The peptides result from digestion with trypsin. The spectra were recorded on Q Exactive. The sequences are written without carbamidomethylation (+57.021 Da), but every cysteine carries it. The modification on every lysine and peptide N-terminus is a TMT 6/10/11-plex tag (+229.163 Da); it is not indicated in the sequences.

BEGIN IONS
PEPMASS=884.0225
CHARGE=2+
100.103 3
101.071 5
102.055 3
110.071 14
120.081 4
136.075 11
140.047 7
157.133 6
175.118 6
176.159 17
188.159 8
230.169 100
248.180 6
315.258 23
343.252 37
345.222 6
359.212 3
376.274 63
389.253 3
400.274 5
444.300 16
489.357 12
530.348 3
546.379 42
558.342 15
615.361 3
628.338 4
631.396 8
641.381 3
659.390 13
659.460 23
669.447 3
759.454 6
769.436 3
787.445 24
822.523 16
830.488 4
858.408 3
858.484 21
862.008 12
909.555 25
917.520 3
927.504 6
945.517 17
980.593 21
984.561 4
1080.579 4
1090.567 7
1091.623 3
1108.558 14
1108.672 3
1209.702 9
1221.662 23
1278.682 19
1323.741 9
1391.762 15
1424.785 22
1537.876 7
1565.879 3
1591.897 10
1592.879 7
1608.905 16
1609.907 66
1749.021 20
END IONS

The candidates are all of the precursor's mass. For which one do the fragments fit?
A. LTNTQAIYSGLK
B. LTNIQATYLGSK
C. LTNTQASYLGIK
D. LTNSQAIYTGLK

C

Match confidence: 0.99
What each peak is: 376.274 = y(1)+ | 489.357 = y(2)+ | 546.379 = y(3)+ | 659.460 = y(4)+ | 822.523 = y(5)+ | 909.555 = y(6)+ | 980.593 = y(7)+ | 1209.702 = y(9)+ | 1323.741 = y(10)+ | 1424.785 = y(11)+ | 343.252 = b(1)+ | 444.300 = b(2)+ | 558.342 = b(3)+ | 659.390 = b(4)+ | 787.445 = b(5)+ | 858.484 = b(6)+ | 945.517 = b(7)+ | 1221.662 = b(9)+ | 1278.682 = b(10)+ | 1391.762 = b(11)+ | 1091.623 = y(8)-NH3+ | 641.381 = b(4)-H2O+ | 769.436 = b(5)-H2O+ | 927.504 = b(7)-H2O+ | 1090.567 = b(8)-H2O+ | 315.258 = a(1)+ | 530.348 = a(3)+ | 631.396 = a(4)+ | 759.454 = a(5)+ | 830.488 = a(6)+ | 917.520 = a(7)+ | 101.071 = imm(Q) | 136.075 = imm(Y) | 230.169 = whole tag